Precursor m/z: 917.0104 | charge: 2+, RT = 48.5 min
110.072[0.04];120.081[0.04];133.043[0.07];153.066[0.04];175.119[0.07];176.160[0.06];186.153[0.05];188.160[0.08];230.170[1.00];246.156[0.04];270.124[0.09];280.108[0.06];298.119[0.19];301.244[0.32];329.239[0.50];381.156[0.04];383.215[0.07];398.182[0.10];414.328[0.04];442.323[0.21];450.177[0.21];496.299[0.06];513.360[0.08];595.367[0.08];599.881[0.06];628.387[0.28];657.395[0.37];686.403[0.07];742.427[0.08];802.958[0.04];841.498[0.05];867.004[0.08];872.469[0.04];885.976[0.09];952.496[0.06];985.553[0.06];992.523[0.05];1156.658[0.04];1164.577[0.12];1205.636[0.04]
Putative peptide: [TMT6plex]-VIADNVK[Succinyl]DWSK[TMT6plex]
How sure: high, 85%
Modifications: a TMT 6/10/11-plex tag on the N-terminus, succinylation on K7 and a TMT 6/10/11-plex tag on K11
Elemental formula: C77[13C]8H135N17[15N]2O25
Mass error: -1.3 ppm
Bonds covered: 6 of 10
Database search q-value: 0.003
From protein: Triosephosphate isomerase (Tpi1, P17751)
Protein positions: 150-160
Assignments: cleaved tag = 230.170; a1 = 301.244; b1 = 329.239; a2 = 414.328; b2 = 442.323; b3 = 513.360; b4 = 628.387; b5 = 742.427; b6 = 841.498; y5 = 992.523; y7 = 1205.636

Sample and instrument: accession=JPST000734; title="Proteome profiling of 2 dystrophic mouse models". Sample species: Mus musculus. The sample: strain: C57BL/6 background; material: tibialis anterior muscle; health: mixed: healthy and Duchenne muscular dystrophy models; time: 80 weeks of age; multiplexed genotypes: wild type, mdx, mdx52 (3 mice each); fraction: IEF fraction 21. Proteins were cut into peptides with trypsin. Run on Q Exactive, fragmented with HCD.